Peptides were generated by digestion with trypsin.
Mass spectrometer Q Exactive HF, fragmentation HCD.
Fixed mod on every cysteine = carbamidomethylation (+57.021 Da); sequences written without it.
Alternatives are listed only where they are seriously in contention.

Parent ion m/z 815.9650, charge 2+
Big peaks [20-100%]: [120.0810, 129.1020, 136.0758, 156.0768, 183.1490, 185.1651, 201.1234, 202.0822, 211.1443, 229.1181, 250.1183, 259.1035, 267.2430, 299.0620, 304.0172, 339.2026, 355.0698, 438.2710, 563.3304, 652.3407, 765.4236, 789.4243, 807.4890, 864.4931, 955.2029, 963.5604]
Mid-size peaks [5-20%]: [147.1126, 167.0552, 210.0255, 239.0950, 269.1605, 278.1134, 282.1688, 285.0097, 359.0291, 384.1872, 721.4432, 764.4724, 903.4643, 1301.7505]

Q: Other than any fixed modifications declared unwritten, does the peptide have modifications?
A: Negative.

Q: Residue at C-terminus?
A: Histidine, H.

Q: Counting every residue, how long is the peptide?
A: 15 amino acid residues.

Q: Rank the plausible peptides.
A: DITPLQVVLPNTALH, 99%

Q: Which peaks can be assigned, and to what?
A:
mz,ion
156.0768,y(1)
201.1234,a(2)
229.1181,b(2)
269.1605,y(2)
339.2026,int. PLQ
384.1872,int. PNTA
438.2710,int. PLQV
652.3407,y(6)
765.4236,y(7)
864.4931,y(8)
963.5604,y(9)
1301.7505,y(12)

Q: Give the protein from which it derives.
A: Major vault protein (MVP, Q14764), residues 108 to 122.

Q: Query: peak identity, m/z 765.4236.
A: Peak m/z 765.4236 -> y(7): the last 7 residues (LPNTALH), charge 1+.